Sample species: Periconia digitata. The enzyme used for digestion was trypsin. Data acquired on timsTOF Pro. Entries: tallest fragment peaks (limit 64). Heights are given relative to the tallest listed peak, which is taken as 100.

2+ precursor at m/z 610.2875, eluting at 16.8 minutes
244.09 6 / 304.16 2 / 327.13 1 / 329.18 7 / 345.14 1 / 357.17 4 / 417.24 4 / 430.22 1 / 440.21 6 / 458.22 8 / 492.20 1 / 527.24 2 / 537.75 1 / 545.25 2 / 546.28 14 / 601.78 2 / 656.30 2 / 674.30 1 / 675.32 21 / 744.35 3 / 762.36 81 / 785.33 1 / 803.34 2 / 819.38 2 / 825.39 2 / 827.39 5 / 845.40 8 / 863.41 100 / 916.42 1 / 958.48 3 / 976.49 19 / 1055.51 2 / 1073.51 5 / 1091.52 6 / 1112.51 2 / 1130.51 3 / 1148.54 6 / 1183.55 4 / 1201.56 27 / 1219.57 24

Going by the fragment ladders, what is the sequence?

The precursor m/z of 610.2875 at charge 2+ translates to a neutral mass of 1218.560 Da.

The y ions, taken from the C-terminus, build up from water plus a proton (19.018):
y2 304.16: +285.14 = a mass that would fit E + R, or V + W
y3 417.24: +113.08 = L/I
y4 546.28: +129.04 = E
y5 675.32: +129.04 = E
y6 762.36: +87.04 = S
y7 863.41: +101.05 = T
y8 976.49: +113.08 = L/I
y9 1091.52: +115.03 = D
y10 1148.54: +57.02 = G
Difference between MH+ and the last y ion: 71.03 = A

Series: b; read from: N-terminus; start: a proton (1.007):
b(n) 244.09: +243.08 = a mass that would fit D + Q, or E + N, or G + W
b(n) 357.17: +113.08 = L/I
b(n) 458.22: +101.05 = T
b(n) 545.25: +87.03 = S
b(n) 674.30: +129.05 = E
b(n) 803.34: +129.04 = E
b(n) 916.42: +113.08 = L/I
Between the last b ion and the whole peptide (MH+ - H2O): 285.14 = a mass that would fit E + R, or V + W

These steps get as far as AGDLTSEEL<gap 285.14>, leaving the gaps open. Mass does not tell L from I, so L stands for either.

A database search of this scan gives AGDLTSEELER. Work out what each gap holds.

285.14: ER, 285.144 by calculation
Calculated mass 1218.573 Da; observed 1218.560 Da.

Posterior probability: 99%
Peaks accounted for: 244.09 b3+ | 304.16 y2+ | 329.18 a4+ | 357.17 b4+ | 417.24 y3+ | 430.22 a5+ | 440.21 b5-H2O+ | 458.22 b5+ | 527.24 b6-H2O+ | 537.75 y9-NH3++ | 545.25 b6+ | 546.28 y4+ | 601.78 precursor-NH3++ | 674.30 b7+ | 675.32 y5+ | 744.35 y6-H2O+ | 762.36 y6+ | 785.33 b8-H2O+ | 803.34 b8+ | 845.40 y7-H2O+ | 863.41 y7+ | 916.42 b9+ | 958.48 y8-H2O+ | 976.49 y8+ | 1073.51 y9-H2O+ | 1091.52 y9+ | 1130.51 y10-H2O+ | 1148.54 y10+ | 1219.57 precursor+